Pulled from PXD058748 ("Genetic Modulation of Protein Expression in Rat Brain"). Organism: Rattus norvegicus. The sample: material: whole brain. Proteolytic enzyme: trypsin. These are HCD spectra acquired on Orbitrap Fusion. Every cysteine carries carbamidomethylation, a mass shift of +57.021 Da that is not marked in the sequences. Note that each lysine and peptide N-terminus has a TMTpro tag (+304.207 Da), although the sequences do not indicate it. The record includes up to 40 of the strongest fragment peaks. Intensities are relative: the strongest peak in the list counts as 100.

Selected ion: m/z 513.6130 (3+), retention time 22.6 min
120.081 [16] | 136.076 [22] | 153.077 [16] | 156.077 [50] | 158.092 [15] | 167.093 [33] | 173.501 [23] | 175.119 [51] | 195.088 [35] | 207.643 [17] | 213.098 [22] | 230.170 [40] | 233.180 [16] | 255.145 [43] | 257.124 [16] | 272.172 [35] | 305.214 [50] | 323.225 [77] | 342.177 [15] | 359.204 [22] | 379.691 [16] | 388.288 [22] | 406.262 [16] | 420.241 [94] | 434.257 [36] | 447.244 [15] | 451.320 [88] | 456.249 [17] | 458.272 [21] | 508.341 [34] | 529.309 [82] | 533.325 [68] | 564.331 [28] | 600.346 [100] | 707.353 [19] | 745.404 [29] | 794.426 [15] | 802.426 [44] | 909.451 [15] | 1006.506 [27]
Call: DLPDGHAAVSPR
Match confidence: near certain
Modified residues: only the fixed ones | Explained intensity: 57% | Cleavages seen: 11 of 11 | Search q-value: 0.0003 | Source protein: Calmodulin regulated spectrin-associated protein family, member 3 (Camsap3, A0A8I6AHT4) | Position in protein: 353-364 | Organism: Rattus norvegicus | Observed mass: 1537.817 Da
Marked peaks: 175.119 [y1+], 272.172 [y2+], 359.204 [y3+], 458.272 [y4+], 529.309 [y5+], 600.346 [y6+], 794.426 [y8+], 909.451 [y9+], 1006.506 [y10+], 420.241 [b1+], 533.325 [b2+], 745.404 [b4+], 802.426 [b5+], 158.092 [y1-NH3+], 255.145 [y2-NH3+], 342.177 [y3-NH3+], 167.093 [int GH-CO], 195.088 [int GH], 305.214 [tag ion]